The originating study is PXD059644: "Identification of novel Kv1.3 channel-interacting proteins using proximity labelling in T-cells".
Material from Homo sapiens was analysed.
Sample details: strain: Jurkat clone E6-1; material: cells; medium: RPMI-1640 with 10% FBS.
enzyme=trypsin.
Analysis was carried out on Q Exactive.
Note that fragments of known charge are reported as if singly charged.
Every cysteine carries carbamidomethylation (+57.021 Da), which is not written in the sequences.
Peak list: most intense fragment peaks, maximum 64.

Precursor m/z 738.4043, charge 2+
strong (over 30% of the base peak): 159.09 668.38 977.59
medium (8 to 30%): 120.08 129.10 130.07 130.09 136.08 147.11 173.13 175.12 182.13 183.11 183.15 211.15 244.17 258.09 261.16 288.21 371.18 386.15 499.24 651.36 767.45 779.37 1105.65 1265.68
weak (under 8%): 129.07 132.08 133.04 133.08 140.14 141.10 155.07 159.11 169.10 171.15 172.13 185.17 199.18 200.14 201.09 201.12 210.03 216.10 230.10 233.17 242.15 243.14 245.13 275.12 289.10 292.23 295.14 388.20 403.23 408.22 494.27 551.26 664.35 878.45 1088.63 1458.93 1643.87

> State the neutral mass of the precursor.
Evaluating 2 × (m/z − 1.00728) gives 1474.794 Da.

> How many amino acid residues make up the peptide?
Residue count: 13.

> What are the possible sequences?
LPCQPLVPGPELR (0.99)

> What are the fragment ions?
175.12: y1; 288.21: y2; 668.38: y6; 767.45: y7; 977.59: y9; 1105.65: y10; 1265.68: y11; 211.15: b2; 371.18: b3; 499.24: b4; 651.36: y6-NH3; 183.15: a2; 386.15: int PCQ; 494.27: int PGPEL; 133.04: immonium C(cam)

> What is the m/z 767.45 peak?
The m/z 767.45 peak is y7, meaning the last 7 residues (VPGPELR), charge 1+.

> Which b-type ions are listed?
b2, b3 and b4.

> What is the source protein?
LIM domain-containing protein 1 (LIMD1, Q9UGP4), residues 429 to 441.

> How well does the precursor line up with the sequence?
The mass error is -1.7 ppm, as the calculated m/z is 738.4056.